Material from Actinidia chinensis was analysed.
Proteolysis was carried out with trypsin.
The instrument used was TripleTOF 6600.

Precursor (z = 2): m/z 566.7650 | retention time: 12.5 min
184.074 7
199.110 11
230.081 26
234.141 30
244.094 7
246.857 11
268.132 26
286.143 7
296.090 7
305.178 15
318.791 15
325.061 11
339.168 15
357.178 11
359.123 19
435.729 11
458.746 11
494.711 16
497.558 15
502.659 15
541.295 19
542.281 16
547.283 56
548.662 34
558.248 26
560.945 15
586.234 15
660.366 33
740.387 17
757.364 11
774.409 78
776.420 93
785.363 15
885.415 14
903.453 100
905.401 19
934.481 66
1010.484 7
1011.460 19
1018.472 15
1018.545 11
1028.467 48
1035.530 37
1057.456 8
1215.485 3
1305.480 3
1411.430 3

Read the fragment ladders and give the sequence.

Neutral mass 1131.515 Da (precursor m/z 566.7650, 2+).

Take water plus a proton (19.018) as the start and read the y series from the C-terminus:
y2 234.141: +215.123 = possibly K + S (order not shown)
y3 305.178: +71.037 = A
y5 547.283: +242.105 = possibly N + Q (order not shown)
y6 660.366: +113.083 = L/I
y7 774.409: +114.043 = N
y8 903.453: +129.044 = E
y9 1018.472: +115.019 = D
Interval from the last y ion to the full peptide (MH+): 114.05 = N

The b-ion series, read from the N-terminus, with a start of 1.007 (one proton):
b2 230.081: +229.074 = possibly D + N (order not shown)
b3 359.123: +129.042 = E

Sequence with mass gaps: NDENL{242.105}A{215.123}. Read L as L or I.

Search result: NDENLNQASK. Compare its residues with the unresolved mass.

242.105 = NQ (calculated 242.102)
215.123 = SK (calculated 215.127)
Calculated mass 1131.516 Da; observed 1131.515 Da.

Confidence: high, 99%
Annotated peaks:
b2 230.081
y2 234.141
y3 305.178
int(ENL-H2O) 339.168
int(ENL) 357.178
b3 359.123
y5 547.283
p-NH3++ 558.248
y6 660.366
y7 774.409
y8 903.453
y9 1018.472